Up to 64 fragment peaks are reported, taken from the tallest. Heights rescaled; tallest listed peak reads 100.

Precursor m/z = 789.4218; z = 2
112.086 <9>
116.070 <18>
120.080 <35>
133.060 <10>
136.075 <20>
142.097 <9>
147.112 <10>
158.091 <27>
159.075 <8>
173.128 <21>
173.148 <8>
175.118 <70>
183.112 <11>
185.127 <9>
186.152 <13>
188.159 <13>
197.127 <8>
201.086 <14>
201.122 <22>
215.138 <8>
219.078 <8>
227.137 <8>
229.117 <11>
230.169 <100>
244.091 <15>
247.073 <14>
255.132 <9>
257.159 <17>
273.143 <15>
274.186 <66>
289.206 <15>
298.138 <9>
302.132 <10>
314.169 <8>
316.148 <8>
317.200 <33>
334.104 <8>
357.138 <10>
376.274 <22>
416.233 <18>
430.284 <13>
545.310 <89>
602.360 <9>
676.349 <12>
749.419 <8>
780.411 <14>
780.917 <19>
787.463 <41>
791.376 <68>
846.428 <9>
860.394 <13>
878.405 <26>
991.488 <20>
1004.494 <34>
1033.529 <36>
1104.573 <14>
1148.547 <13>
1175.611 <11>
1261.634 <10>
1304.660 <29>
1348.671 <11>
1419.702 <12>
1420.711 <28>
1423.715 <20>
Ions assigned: 112.086 [R-NH3 immonium]; 158.091 [y1-NH3]; 173.128 [internal-SI-CO]; 175.118 [y1]; 183.112 [internal-SI-H2O]; 185.127 [internal-IA]; 201.086 [internal-AE]; 201.122 [internal-SI]; 219.078 [internal-DM-CO]; 229.117 [internal-LD]; 230.169 [whole tag]; 247.073 [internal-DM]; 257.159 [y2-NH3]; 274.186 [y2]; 289.206 [a1]; 298.138 [internal-DSI-H2O]; 314.169 [internal-IAE]; 316.148 [internal-DSI]; 317.200 [b1]; 334.104 [internal-MDS]; 430.284 [b2]; 545.310 [b3]; 676.349 [b4]; 780.411 [precursor-H2O++]; 780.917 [precursor-H2O++ isotope]; 787.463 [y7]; 791.376 [b5]; 860.394 [b6-H2O]; 878.405 [b6]; 991.488 [b7]; 1033.529 [y9]; 1104.573 [b8]; 1148.547 [y10]; 1175.611 [b9]; 1261.634 [y11]; 1304.660 [b10]
Possible identities:
- [+229.1629]-SLDMDSIIAEVR - 99%
Modifications: a TMT 6/10/11-plex tag on the N-terminus
Formula: C64[13C]4H117N16[15N]O23S
Monoisotopic mass: 1576.8333 Da
Precursor mass error: -2.7 ppm
Cleavages seen: 11 of 11
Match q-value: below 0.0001

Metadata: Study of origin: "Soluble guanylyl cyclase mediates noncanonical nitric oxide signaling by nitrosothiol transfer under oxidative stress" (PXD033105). Organisms in this study: Mus musculus and Rattus norvegicus. Enzymatic digestion was performed using trypsin. These spectra were measured on Q Exactive HF.